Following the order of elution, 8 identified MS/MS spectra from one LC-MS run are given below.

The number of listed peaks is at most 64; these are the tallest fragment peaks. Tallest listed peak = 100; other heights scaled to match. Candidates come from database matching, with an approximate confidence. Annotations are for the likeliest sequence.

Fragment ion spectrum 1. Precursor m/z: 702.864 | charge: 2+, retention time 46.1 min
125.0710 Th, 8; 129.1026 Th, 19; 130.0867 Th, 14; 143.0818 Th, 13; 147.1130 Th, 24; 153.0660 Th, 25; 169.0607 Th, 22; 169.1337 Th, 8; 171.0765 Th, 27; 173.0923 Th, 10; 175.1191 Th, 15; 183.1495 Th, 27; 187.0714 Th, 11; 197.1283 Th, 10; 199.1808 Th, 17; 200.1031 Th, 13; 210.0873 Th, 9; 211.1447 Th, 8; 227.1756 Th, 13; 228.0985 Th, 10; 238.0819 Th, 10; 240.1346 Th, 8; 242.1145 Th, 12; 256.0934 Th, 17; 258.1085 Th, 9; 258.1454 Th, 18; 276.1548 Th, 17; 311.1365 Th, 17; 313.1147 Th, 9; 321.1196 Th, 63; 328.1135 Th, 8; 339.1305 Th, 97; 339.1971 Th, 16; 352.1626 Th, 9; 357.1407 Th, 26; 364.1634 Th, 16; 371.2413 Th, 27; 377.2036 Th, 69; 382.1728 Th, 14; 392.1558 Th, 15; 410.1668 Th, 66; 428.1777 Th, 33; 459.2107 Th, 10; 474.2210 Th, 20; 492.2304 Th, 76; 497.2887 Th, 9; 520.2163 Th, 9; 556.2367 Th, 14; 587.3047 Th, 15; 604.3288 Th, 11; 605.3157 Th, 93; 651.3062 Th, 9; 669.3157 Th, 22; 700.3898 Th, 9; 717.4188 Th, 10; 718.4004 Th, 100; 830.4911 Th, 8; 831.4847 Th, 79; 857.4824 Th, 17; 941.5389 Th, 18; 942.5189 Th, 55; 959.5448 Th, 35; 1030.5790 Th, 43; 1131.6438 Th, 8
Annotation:
y1 +K	147.1130
y2 +E	276.1548
y3 +T	377.2036
y4 +N(deam)	492.2304
y5 +I	605.3157
y6 +I	718.4004
y7 +L	831.4847
y8 +Q	959.5448
y9 +A	1030.5790
b2 +EG	187.0714
y1-H2O	129.1026
y1-NH3	130.0867
y2-H2O	258.1454
y4-H2O	474.2210
y5-H2O	587.3047
y6-H2O	700.3898
y8-H2O	941.5389
y8-NH3	942.5189
b2-H2O	169.0607
b3-H2O	256.0934
b4-H2O	357.1407
b5-H2O	428.1777
b6-H2O	556.2367
b7-H2O	669.3157
int TA	173.0923
int LI-CO	199.1808
int AQ	200.1031
int LI	227.1756
int IN(deam)TE	459.2107
Top hit: EGSTAQLIIN(deam)TEK
Reliability: 99%
Cleavages seen: 10 of 12; Protein match: AP-3 complex subunit beta-1 (AP3B1, O00203); Residues: 1064-1076; Neutral mass: 1403.713 Da; Order not shown by the fragments: E1-G2, S3-T4

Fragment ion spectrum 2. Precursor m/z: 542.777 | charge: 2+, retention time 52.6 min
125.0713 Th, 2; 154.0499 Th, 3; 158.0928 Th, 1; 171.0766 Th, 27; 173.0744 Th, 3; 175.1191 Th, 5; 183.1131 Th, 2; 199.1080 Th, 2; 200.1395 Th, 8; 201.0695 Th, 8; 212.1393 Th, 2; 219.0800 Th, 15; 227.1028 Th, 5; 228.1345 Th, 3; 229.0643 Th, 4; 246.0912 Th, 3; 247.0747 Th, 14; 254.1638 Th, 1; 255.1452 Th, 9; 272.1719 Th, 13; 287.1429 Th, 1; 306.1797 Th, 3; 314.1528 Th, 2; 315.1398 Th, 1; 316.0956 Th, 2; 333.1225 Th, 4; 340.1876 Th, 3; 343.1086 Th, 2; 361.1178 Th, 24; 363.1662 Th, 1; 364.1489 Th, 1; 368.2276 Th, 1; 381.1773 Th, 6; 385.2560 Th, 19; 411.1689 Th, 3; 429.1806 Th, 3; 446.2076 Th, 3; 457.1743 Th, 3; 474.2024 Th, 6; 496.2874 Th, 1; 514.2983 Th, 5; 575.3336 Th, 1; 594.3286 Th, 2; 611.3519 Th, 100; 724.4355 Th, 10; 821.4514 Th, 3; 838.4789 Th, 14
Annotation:
y1 +R	175.1191
y2 +P	272.1719
y3 +I	385.2560
y4 +E	514.2983
y5 +P	611.3519
y5²⁺	306.1797
y6 +L	724.4355
y7 +N	838.4789
b2 +N(deam)M	247.0747
b3 +N	361.1178
b4 +L	474.2024
y1-NH3	158.0928
y2-H2O	254.1638
y2-NH3	255.1452
y3-NH3	368.2276
y4-H2O	496.2874
y5-NH3	594.3286
y7-NH3	821.4514
b2-H2O	229.0643
b3-H2O	343.1086
b4-NH3	457.1743
a2	219.0800
a3	333.1225
a4	446.2076
int PE-CO	199.1080
int NL-CO	200.1395
int PE	227.1028
int NL	228.1345
int MN	246.0912
int LPE	340.1876
Top hit: N(deam)MNLPEIPR
Reliability: 99%
Cleavages seen: 7 of 8; Protein match: AP-3 complex subunit sigma-1 (AP3S1, Q92572); Residues: 167-175; Neutral mass: 1083.539 Da; Order not shown by the fragments: N1-M2

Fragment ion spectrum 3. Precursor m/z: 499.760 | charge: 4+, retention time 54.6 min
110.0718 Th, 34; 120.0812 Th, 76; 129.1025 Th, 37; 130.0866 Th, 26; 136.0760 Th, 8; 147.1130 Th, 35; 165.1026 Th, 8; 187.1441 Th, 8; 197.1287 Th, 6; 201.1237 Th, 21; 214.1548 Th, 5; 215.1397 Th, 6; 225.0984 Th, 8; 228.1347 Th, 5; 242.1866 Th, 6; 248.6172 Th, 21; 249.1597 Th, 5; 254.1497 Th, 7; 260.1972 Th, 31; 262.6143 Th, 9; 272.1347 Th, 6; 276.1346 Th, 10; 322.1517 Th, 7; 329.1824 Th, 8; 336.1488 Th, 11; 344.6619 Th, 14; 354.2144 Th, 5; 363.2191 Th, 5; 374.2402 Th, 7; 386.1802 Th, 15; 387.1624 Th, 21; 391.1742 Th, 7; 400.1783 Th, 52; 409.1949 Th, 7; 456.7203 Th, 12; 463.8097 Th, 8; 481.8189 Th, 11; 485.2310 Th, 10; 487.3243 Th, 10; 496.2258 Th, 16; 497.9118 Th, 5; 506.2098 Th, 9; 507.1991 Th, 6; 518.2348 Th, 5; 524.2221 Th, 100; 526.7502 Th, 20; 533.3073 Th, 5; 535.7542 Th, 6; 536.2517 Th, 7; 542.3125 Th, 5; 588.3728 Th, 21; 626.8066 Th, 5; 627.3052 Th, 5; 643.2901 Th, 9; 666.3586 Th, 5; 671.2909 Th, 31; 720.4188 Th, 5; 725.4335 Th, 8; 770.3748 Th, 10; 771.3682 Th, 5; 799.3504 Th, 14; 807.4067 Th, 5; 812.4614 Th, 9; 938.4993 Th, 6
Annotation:
y1 +K	147.1130
y2 +I	260.1972
y3 +N	374.2402
y4 +L	487.3243
y5 +T	588.3728
y6 +H	725.4335
y6²⁺	363.2191
y7 +S	812.4614
y10²⁺ +GTL	542.3125
b2 +DR	272.1347
b3 +D	387.1624
b4 +H	524.2221
b4²⁺	262.6143
b5 +F	671.2909
b5²⁺	336.1488
b6 +Q	799.3504
b6²⁺	400.1783
b7²⁺ +L	456.7203
b8²⁺ +G	485.2310
b9²⁺ +T	535.7542
y1-H2O	129.1025
y1-NH3	130.0866
y2-H2O	242.1866
y6-H2O²⁺	354.2144
y10-H2O²⁺	533.3073
b4-H2O	506.2098
b4-NH3	507.1991
b6-H2O²⁺	391.1742
b9-H2O²⁺	526.7502
b11-H2O²⁺	626.8066
b11-NH3²⁺	627.3052
a4	496.2258
int TL-CO	187.1441
int TL-H2O	197.1287
int LS	201.1237
int TL	215.1397
int SH	225.0984
int LN	228.1347
int FQ	276.1346
int TLN	329.1824
int RDH	409.1949
Imm-H	110.0718
Imm-F	120.0812
b9²⁺ isotope	536.2517
Top hit: DRDHFQLGTLSHTLNIK at M+1
Reliability: 90%
Cleavages seen: 15 of 16; Protein match: AP-3 complex subunit beta-1 (AP3B1, O00203); Residues: 613-629; Neutral mass: 1995.011 Da (M+1 peak); Order not shown by the fragments: D1-R2

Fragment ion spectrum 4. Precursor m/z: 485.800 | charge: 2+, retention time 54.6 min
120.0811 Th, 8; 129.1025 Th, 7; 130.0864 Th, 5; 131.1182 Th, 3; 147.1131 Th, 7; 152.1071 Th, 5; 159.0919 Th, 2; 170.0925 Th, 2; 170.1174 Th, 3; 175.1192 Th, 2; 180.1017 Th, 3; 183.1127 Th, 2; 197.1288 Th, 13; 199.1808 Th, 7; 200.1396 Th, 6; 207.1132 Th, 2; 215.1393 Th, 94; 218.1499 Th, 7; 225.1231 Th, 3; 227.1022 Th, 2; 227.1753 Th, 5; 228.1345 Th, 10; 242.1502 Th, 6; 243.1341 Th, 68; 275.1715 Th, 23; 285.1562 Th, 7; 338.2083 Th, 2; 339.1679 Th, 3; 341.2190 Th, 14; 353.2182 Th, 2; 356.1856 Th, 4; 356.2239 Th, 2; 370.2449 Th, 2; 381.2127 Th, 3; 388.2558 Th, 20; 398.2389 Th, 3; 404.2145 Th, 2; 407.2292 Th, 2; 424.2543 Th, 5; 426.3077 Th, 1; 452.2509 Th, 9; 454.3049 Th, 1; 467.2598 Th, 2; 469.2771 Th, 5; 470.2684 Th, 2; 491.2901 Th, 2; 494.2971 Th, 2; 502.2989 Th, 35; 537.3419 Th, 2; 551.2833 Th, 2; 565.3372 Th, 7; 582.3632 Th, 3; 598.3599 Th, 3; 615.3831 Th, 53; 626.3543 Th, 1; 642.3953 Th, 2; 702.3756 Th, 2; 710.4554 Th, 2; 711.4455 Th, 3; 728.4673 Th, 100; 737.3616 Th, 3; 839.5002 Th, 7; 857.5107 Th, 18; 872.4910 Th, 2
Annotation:
y1 +K	147.1131
y2 +A	218.1499
y3 +G	275.1715
y4 +L	388.2558
y5 +N	502.2989
y6 +L	615.3831
y7 +I	728.4673
y8 +Q(deam)	857.5107
b2 +LQ(deam)	243.1341
y1-H2O	129.1025
y1-NH3	130.0864
y2-H2O	200.1396
y4-H2O	370.2449
y6-NH3	598.3599
y7-NH3	711.4455
b2-H2O	225.1231
b3-H2O	338.2083
b5-H2O	565.3372
a2	215.1393
int IL-CO	199.1808
int IL	227.1753
int LN	228.1345
int LGA	242.1502
int NLG	285.1562
int ILN	341.2190
int LNLG	398.2389
int ILNL	454.3049
Top hit: LQ(deam)ILNLGAK
Reliability: 99%
Cleavages seen: 8 of 8; Protein match: AP-3 complex subunit beta-1 (AP3B1, O00203); Residues: 534-542; Neutral mass: 969.585 Da; Order not shown by the fragments: none

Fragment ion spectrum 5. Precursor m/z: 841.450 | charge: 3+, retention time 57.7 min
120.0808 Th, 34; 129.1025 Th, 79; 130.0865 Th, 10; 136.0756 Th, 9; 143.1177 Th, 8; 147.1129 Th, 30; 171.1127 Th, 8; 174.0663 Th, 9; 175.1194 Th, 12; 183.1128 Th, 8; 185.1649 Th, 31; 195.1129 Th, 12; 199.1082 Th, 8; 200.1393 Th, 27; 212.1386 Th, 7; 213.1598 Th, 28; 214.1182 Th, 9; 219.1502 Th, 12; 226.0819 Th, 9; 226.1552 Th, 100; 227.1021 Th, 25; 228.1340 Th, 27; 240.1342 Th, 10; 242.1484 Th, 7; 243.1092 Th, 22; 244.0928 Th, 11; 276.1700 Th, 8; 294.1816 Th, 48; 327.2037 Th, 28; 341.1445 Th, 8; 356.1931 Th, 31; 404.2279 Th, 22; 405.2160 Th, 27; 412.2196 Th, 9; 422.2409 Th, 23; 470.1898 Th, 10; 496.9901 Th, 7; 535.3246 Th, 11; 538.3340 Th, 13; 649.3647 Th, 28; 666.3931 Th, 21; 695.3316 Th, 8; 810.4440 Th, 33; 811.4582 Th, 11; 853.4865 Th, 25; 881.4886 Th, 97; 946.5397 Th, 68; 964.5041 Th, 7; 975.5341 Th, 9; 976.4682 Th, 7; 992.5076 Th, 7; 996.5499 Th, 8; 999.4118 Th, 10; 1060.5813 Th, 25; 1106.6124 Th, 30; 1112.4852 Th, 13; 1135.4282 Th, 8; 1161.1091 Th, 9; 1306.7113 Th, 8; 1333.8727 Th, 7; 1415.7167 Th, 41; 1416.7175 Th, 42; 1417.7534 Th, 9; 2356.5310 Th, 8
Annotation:
y1 +K	147.1129
y2 +F	294.1816
y3 +Q	422.2409
y4 +I	535.3246
y5 +N	649.3647
y8 +PSL	946.5397
y9 +N	1060.5813
y12 +PEE	1415.7167
y18²⁺	992.5076
y1-H2O	129.1025
y1-NH3	130.0865
y2-H2O	276.1700
y3-H2O	404.2279
y3-NH3	405.2160
b2-H2O	195.1129
int LVN	327.2037
int ENP	341.1445
int NLQ	356.1931
int NPSL	412.2196
int PEEN	470.1898
Imm-F	120.0808
y12 isotope	1416.7175
Top hit: (ac)-GLVNLQSGAPKPEENPSLNIQFK
Reliability: 90%
Cleavages seen: 9 of 22; Protein match: AP-3 complex subunit mu-1 (AP3M1, Q9Y2T2); Residues: 356-378; Neutral mass: 2521.328 Da; Order not shown by the fragments: G1-L5, Q6-K11, P12-E14, P16-L18

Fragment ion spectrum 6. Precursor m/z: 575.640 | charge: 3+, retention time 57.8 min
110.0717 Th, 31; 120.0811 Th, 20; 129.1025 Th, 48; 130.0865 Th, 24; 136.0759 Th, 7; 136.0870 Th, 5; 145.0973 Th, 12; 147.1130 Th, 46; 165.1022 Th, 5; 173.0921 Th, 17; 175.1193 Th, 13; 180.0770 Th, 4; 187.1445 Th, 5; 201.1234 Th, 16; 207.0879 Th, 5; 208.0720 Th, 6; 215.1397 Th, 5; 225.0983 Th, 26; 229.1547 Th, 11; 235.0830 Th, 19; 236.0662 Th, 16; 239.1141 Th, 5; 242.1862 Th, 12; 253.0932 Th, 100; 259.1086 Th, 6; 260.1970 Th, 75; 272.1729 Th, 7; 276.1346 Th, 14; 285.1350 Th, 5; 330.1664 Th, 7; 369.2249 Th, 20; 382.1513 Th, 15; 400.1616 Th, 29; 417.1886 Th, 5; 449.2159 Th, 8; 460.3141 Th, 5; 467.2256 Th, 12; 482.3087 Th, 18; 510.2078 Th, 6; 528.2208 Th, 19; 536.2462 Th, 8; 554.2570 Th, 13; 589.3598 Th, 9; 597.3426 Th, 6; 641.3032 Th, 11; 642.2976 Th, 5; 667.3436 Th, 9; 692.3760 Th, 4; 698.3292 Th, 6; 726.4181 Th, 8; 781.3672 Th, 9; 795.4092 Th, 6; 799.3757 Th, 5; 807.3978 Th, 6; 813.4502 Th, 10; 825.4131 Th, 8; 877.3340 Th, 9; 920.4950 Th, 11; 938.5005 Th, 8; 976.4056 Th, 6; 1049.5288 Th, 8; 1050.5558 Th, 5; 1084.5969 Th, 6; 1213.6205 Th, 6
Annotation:
y1 +K	147.1130
y2 +I	260.1970
y5 +TLN(deam)	589.3598
y6 +H	726.4181
y7 +S	813.4502
y10 +GTL	1084.5969
b2 +DH	253.0932
b3 +F	400.1616
b4 +Q	528.2208
b5 +L	641.3032
b6 +G	698.3292
b7 +T	799.3757
y1-H2O	129.1025
y1-NH3	130.0865
y2-H2O	242.1862
b2-H2O	235.0830
b3-H2O	382.1513
b4-H2O	510.2078
b7-H2O	781.3672
a2	225.0983
int TL-CO	187.1445
int LS	201.1234
int TL	215.1397
int HT	239.1141
int FQ	276.1346
int HF	285.1350
int TLN(deam)	330.1664
int HTLN(deam)	467.2256
Imm-H	110.0717
Imm-F	120.0811
Top hit: DHFQLGTLSHTLN(deam)IK
Reliability: 99%
Cleavages seen: 11 of 14; Protein match: AP-3 complex subunit beta-1 (AP3B1, O00203); Residues: 615-629; Neutral mass: 1723.898 Da; Order not shown by the fragments: D1-H2, T11-N13

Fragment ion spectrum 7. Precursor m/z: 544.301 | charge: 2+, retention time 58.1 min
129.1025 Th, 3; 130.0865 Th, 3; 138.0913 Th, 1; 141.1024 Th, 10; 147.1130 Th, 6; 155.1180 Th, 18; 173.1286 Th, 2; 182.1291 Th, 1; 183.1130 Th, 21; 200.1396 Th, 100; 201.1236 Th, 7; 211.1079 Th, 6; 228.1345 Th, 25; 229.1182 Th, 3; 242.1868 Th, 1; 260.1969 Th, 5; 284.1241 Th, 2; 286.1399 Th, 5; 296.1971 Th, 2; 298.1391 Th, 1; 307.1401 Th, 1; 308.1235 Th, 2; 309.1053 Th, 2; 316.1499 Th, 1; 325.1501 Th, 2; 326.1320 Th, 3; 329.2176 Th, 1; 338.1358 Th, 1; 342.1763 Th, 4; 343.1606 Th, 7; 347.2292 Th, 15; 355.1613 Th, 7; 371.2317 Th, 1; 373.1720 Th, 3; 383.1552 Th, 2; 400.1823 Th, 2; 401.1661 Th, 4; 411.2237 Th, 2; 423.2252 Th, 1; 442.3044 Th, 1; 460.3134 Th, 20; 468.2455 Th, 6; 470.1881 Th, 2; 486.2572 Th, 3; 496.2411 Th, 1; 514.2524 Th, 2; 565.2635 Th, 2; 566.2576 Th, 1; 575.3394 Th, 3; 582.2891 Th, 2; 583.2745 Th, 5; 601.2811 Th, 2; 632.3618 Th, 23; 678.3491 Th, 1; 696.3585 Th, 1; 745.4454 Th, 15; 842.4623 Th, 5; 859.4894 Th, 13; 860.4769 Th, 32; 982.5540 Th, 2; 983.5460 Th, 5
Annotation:
y1 +K	147.1130
y2 +I	260.1969
y3 +S	347.2292
y4 +I	460.3134
y5 +D	575.3394
y6 +G	632.3618
y7 +I	745.4454
y8 +N(deam)	860.4769
b2 +NI	228.1345
b3 +N(deam)	343.1606
y1-H2O	129.1025
y1-NH3	130.0865
y2-H2O	242.1868
y3-H2O	329.2176
y4-H2O	442.3044
y8-H2O	842.4623
b2-NH3	211.1079
b3-H2O	325.1501
b3-NH3	326.1320
b5-NH3	496.2411
a2	200.1396
int IS-CO	173.1286
int IS-H2O	183.1130
int IS	201.1236
int IN(deam)	229.1182
int N(deam)IG	286.1399
int DIS-H2O	298.1391
int DIS	316.1499
int GDIS	373.1720
int N(deam)IGD	401.1661
Top hit: NIN(deam)IGDISIK
Reliability: 95%
Next best: N(deam)INIGDISIK (5%)
Positional isomers that this scan does not fully resolve.
Cleavages seen: 8 of 9; Protein match: AP-3 complex subunit sigma-1 (AP3S1, Q92572); Residues: 176-185; Neutral mass: 1086.587 Da; Order not shown by the fragments: N1-I2

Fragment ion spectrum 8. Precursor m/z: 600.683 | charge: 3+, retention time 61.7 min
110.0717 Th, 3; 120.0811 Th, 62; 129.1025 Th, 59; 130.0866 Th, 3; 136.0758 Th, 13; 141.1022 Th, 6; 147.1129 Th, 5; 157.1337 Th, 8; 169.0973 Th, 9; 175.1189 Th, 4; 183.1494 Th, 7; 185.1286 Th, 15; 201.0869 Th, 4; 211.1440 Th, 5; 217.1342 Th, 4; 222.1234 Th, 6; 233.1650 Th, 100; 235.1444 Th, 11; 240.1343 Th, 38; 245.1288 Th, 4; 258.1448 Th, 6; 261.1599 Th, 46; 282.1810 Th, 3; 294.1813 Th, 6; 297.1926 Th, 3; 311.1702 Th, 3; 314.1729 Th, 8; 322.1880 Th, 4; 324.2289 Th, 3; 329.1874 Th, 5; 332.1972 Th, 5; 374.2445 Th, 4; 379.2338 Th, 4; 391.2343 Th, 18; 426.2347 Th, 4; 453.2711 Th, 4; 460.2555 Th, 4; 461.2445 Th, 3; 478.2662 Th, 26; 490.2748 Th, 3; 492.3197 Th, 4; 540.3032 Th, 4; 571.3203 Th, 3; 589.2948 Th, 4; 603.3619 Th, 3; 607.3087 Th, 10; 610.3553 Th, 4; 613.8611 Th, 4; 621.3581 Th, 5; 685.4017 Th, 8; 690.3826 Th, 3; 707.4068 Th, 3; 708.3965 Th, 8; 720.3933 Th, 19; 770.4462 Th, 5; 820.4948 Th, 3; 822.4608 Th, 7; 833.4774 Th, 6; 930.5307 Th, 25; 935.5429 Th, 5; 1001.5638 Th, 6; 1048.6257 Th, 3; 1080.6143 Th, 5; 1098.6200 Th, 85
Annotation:
y1 +K	147.1129
y2 +F	294.1813
y3 +P	391.2343
y4 +S	478.2662
y5 +E	607.3087
y6 +L	720.3933
y7 +L	833.4774
y8 +P	930.5307
y9 +A	1001.5638
y10 +P	1098.6200
y11²⁺ +K	613.8611
y14²⁺ +LAQ(deam)	770.4462
b2 +IF	261.1599
b3 +L	374.2445
y1-H2O	129.1025
y1-NH3	130.0866
y4-H2O	460.2555
y4-NH3	461.2445
y5-H2O	589.2948
y10-H2O	1080.6143
a2	233.1650
int PA-CO	141.1022
int LA-CO	157.1337
int PA	169.0973
int PL-CO	183.1494
int LA	185.1286
int AQ(deam)	201.0869
int PL	211.1440
int PF-CO	217.1342
int PF	245.1288
int Q(deam)K	258.1448
int APL	282.1810
int KPA	297.1926
int LAQ(deam)	314.1729
int PLL	324.2289
int FLA	332.1972
int PAPL	379.2338
int AQ(deam)KP	426.2347
int PLLE	453.2711
int PAPLL	492.3197
int PLLES	540.3032
int PAPLLE	621.3581
Imm-F	120.0811
Top hit: IFLAQ(deam)KPAPLLESPFK
Reliability: 99%
Cleavages seen: 13 of 15; Protein match: AP-3 complex subunit beta-1 (AP3B1, O00203); Residues: 597-612; Neutral mass: 1799.027 Da; Order not shown by the fragments: I1-F2, A4-Q5

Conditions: The specimen is from Homo sapiens. Protein digestion was performed with trypsin. The experiment used HCD for fragmentation.